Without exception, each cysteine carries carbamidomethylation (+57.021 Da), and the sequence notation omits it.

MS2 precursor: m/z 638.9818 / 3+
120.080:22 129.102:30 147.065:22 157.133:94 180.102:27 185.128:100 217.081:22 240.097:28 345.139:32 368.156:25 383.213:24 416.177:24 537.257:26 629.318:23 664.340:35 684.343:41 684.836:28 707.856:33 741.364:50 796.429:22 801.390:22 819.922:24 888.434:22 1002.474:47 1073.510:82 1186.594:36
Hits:
1. LAESEQALANFTEQHAR | almost certain, 99%
PTMs: none
Calculated monoisotopic mass: 1913.9232 Da
Error: +0.2 ppm
Explained intensity: 74%
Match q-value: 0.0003
Precursor neutral mass: 1913.924 Da
Order not fixed by the main ion series: L1-A2, S4-Q6, T12-Q14, H15-R17
Fragment matches: 120.080 [immonium F], 157.133 [a(2)], 185.128 [b(2)], 217.081 [internal ES], 345.139 [internal SEQ], 383.213 [y(3)], 416.177 [internal SEQA], 537.257 [y(9) 2+], 629.318 [y(11) 2+], 684.343 [y(12)-H2O 2+], 684.836 [y(12)-NH3 2+], 741.364 [y(6)], 801.390 [y(14) 2+], 888.434 [y(7)], 1002.474 [y(8)], 1073.510 [y(9)], 1186.594 [y(10)]

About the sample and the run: Sample details: material: biological traces on historical clothing; extract: SDS-PAGE single band, trypsin digest. The sample was digested using trypsin. Acquisition was done on Orbitrap Astral.